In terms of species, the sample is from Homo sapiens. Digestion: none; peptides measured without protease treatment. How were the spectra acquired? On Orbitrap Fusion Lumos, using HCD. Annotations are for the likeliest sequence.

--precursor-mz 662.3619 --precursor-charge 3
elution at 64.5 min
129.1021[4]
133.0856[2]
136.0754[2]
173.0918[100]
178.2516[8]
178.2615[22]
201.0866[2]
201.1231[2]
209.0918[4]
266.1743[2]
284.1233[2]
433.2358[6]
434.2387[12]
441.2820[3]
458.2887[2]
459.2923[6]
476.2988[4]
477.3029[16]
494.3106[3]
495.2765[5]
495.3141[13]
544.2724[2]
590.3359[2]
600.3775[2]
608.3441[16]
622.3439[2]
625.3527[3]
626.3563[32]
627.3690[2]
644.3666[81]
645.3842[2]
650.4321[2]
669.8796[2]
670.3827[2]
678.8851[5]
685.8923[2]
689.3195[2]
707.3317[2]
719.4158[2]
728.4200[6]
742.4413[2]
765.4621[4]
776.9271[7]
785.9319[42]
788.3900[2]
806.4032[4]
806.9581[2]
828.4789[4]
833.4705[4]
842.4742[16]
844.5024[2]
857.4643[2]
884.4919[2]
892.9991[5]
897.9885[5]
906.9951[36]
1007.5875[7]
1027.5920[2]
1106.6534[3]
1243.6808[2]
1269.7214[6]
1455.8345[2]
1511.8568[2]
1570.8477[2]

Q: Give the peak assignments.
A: 173.0918 y2, 590.3359 y11²⁺, 892.9991 y17²⁺, 201.0866 b2, 544.2724 b6, 707.3317 b7, 806.4032 b8, 1243.6808 b12, 622.3439 b12²⁺, 678.8851 b13²⁺, 1455.8345 b14, 728.4200 b14²⁺, 1570.8477 b15, 785.9319 b15²⁺, 842.4742 b16²⁺, 906.9951 b17²⁺, 884.4919 y17-NH3²⁺, 284.1233 b3-H2O, 689.3195 b7-H2O, 788.3900 b8-H2O, 669.8796 b13-H2O²⁺, 719.4158 b14-H2O²⁺, 776.9271 b15-H2O²⁺, 833.4705 b16-H2O²⁺, 897.9885 b17-H2O²⁺, 650.4321 PRAILV internal, 136.0754 imm(Y), 670.3827 b13-H2O²⁺+i

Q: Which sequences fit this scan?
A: EATGGKYVPRAILVDLEPG [0.99]

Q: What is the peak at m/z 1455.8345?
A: m/z 1455.8345 = b14; the first 14 residues (EATGGKYVPRAILV), charge 1+.

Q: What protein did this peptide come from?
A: Tubulin beta chain (TUBB, P07437), residues 53 to 71.

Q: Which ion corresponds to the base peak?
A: Peak m/z 173.0918 -> y2: the last 2 residues (PG), charge 1+.

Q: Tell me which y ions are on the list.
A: y2, y11 and y17.